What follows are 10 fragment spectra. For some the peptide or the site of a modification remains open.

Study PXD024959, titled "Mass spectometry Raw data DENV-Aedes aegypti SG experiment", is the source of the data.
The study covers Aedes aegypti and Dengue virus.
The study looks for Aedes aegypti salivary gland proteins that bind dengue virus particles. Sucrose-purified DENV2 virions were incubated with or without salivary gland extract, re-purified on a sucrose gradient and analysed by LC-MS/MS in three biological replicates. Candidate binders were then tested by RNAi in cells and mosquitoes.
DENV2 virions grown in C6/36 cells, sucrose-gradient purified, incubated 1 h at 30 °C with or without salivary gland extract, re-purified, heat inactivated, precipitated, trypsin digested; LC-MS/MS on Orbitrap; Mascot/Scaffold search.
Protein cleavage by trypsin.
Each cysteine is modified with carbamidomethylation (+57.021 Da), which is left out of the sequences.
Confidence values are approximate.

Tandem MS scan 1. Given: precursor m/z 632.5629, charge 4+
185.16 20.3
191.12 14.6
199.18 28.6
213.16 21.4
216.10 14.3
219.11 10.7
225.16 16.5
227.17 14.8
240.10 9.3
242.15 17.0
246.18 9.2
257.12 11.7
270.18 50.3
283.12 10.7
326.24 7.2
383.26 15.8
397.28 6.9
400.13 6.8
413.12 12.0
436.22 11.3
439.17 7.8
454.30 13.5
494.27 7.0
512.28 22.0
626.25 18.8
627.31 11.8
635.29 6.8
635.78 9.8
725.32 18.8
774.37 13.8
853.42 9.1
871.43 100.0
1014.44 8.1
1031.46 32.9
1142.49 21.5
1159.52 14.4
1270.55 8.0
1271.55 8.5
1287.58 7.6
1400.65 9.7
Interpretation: no peptide assigned

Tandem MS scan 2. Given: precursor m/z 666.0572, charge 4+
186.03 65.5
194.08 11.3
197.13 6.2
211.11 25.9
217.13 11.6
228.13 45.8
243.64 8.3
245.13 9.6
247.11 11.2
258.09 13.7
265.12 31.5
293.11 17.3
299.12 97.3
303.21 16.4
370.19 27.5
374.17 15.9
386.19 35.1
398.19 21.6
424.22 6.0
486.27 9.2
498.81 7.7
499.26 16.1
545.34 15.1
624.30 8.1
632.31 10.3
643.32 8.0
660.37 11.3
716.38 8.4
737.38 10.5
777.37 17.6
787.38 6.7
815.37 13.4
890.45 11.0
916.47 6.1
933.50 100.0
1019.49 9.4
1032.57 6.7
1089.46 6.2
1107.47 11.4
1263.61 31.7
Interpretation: no confident match

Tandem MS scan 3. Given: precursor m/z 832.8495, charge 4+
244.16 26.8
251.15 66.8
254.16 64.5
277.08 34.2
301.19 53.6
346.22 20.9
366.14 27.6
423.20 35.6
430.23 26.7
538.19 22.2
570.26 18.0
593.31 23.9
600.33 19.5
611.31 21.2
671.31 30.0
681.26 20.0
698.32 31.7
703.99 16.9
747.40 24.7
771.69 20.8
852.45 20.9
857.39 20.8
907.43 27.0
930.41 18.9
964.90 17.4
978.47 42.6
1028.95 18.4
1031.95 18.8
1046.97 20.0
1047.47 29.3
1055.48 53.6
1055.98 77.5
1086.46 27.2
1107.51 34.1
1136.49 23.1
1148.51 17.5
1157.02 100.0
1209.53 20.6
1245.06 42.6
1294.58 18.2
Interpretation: unassigned

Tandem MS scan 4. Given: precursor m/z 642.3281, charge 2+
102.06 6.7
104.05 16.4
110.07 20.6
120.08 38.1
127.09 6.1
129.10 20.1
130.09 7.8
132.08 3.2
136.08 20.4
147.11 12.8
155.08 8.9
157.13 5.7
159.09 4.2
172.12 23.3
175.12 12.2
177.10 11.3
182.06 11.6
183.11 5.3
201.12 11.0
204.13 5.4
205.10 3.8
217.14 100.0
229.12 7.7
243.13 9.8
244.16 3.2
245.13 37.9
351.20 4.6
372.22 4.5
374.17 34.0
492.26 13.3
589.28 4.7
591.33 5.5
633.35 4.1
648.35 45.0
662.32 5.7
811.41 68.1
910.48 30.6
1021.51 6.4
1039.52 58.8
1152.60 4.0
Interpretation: no reliable match

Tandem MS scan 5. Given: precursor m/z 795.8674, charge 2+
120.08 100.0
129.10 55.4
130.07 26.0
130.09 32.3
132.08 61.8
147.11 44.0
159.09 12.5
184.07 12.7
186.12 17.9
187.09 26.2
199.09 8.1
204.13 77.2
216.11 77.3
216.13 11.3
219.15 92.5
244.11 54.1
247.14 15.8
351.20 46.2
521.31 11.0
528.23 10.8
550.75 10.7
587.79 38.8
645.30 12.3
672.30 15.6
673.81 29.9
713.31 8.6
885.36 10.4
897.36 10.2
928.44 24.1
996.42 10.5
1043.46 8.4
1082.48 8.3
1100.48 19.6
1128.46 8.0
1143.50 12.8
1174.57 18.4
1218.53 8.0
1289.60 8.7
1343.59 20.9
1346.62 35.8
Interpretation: not identified

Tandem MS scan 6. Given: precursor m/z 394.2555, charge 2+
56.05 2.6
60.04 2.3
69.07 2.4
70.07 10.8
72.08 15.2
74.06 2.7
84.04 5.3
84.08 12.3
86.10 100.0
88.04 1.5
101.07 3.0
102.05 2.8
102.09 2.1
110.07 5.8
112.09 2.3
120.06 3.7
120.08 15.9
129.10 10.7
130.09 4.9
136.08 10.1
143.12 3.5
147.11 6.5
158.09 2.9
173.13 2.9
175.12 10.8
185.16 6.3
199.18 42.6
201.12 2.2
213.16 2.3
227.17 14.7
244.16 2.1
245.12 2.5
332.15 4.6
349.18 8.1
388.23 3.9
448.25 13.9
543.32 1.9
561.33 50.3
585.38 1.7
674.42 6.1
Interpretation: IILVSSR
Probability: 0.85
Other possibilities: anything else (0.15)
Theoretical neutral mass: 786.4963 Da | Precursor mass error: +0.1 ppm | Matched intensity: 71% | Bond coverage: 5 of 6 | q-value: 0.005 | Residues the ladder does not order: none
Fragment annotation:
56.05 2.6 n/a
60.04 2.3 S immonium
69.07 2.4 n/a
70.07 10.8 n/a
72.08 15.2 V immonium
74.06 2.7 n/a
84.04 5.3 n/a
84.08 12.3 n/a
86.10 100.0 L/I immonium
88.04 1.5 n/a
101.07 3.0 n/a
102.05 2.8 n/a
102.09 2.1 n/a
110.07 5.8 n/a
112.09 2.3 R-NH3 immonium
120.06 3.7 n/a
120.08 15.9 n/a
129.10 10.7 n/a
130.09 4.9 n/a
136.08 10.1 n/a
143.12 3.5 n/a
147.11 6.5 n/a
158.09 2.9 y1-NH3
173.13 2.9 n/a
175.12 10.8 y1
185.16 6.3 internal-LV-CO
199.18 42.6 a2
201.12 2.2 n/a
213.16 2.3 internal-LV
227.17 14.7 b2
244.16 2.1 n/a
245.12 2.5 y2-NH3
332.15 4.6 y3-NH3
349.18 8.1 y3
388.23 3.9 n/a
448.25 13.9 y4
543.32 1.9 y5-H2O
561.33 50.3 y5
585.38 1.7 n/a
674.42 6.1 y6

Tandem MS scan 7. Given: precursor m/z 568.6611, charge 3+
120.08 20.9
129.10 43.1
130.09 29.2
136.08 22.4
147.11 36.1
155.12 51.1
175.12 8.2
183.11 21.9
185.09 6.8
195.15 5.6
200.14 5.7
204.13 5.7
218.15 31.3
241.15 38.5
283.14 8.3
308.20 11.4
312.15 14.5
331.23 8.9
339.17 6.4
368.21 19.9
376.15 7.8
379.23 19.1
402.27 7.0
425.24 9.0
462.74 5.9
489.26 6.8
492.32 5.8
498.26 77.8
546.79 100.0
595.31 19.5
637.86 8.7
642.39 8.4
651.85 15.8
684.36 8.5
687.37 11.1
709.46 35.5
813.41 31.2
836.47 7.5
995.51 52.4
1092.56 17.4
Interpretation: no reliable match

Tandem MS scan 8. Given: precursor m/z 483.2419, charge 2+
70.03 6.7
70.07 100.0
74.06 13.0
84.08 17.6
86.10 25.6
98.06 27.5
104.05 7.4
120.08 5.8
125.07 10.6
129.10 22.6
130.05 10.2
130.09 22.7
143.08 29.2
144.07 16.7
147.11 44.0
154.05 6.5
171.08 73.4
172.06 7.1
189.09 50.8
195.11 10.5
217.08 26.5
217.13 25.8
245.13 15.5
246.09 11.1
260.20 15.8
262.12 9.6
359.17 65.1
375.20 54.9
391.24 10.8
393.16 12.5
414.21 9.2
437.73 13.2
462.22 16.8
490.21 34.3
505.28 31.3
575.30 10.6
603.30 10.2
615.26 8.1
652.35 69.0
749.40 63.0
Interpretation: unidentified

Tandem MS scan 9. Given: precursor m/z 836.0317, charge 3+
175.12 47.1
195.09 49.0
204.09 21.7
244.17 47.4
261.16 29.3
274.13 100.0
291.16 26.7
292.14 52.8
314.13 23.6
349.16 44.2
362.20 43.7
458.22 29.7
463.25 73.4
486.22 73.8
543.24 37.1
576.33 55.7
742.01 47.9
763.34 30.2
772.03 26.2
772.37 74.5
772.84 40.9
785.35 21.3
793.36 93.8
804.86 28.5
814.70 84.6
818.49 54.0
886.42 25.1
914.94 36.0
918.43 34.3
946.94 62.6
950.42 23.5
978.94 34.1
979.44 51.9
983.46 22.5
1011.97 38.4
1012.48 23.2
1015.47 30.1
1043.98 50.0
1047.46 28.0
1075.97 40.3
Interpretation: unknown

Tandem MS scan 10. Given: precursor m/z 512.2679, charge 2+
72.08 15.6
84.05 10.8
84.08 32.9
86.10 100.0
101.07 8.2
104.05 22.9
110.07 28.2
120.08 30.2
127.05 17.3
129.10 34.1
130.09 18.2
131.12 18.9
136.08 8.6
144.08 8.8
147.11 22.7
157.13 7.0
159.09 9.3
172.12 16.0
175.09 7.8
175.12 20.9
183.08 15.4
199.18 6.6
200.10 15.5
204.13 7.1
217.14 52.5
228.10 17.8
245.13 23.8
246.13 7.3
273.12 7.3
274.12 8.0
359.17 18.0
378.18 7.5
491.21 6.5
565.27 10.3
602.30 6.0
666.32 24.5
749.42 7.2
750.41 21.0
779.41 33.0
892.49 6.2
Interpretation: MLLTFQDR
Probability: 0.95
Theoretical neutral mass: 1022.5219 Da | Precursor mass error: -0.6 ppm | Matched intensity: 47% | Bond coverage: 5 of 7 | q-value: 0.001 | Residues the ladder does not order: F5-D7
Fragment annotation:
72.08 15.6 n/a
84.05 10.8 Q-NH3 immonium
84.08 32.9 n/a
86.10 100.0 L/I immonium
101.07 8.2 Q immonium
104.05 22.9 M immonium
110.07 28.2 n/a
120.08 30.2 F immonium
127.05 17.3 n/a
129.10 34.1 n/a
130.09 18.2 n/a
131.12 18.9 n/a
136.08 8.6 n/a
144.08 8.8 n/a
147.11 22.7 n/a
157.13 7.0 n/a
159.09 9.3 n/a
172.12 16.0 n/a
175.09 7.8 n/a
175.12 20.9 y1
183.08 15.4 n/a
199.18 6.6 n/a
200.10 15.5 n/a
204.13 7.1 n/a
217.14 52.5 a2
228.10 17.8 n/a
245.13 23.8 b2
246.13 7.3 n/a
273.12 7.3 y2-NH3
274.12 8.0 n/a
359.17 18.0 n/a
378.18 7.5 n/a
491.21 6.5 n/a
565.27 10.3 y4
602.30 6.0 n/a
666.32 24.5 y5
749.42 7.2 n/a
750.41 21.0 n/a
779.41 33.0 y6
892.49 6.2 y7